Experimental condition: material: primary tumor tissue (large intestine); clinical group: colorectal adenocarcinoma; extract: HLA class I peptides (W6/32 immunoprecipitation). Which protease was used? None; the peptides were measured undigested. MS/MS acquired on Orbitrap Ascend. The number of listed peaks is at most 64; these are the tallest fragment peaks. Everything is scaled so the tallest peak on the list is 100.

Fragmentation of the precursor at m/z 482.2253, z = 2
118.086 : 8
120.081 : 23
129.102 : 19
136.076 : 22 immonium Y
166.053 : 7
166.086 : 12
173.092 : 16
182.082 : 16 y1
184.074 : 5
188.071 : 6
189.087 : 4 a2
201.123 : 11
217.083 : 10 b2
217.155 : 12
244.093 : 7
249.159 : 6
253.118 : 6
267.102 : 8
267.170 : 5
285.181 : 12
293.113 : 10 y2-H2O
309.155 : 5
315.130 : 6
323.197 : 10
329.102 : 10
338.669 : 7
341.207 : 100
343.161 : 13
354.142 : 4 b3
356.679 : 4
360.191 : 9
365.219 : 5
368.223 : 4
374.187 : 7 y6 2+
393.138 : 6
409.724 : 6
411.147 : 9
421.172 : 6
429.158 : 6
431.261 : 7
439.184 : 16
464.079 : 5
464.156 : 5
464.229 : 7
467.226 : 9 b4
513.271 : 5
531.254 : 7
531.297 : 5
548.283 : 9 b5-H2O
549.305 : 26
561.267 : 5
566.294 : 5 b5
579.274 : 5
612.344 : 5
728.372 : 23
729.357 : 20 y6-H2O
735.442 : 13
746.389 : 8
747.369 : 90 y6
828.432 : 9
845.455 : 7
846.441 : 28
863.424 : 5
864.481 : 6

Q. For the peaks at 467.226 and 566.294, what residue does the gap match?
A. The difference is 99.068, which corresponds to valine (V), residue mass 99.068.

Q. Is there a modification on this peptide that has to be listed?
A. No, nothing to report.

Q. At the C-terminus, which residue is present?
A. Tyrosine (Y)

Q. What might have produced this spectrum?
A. SEHIVSEY, probability 90%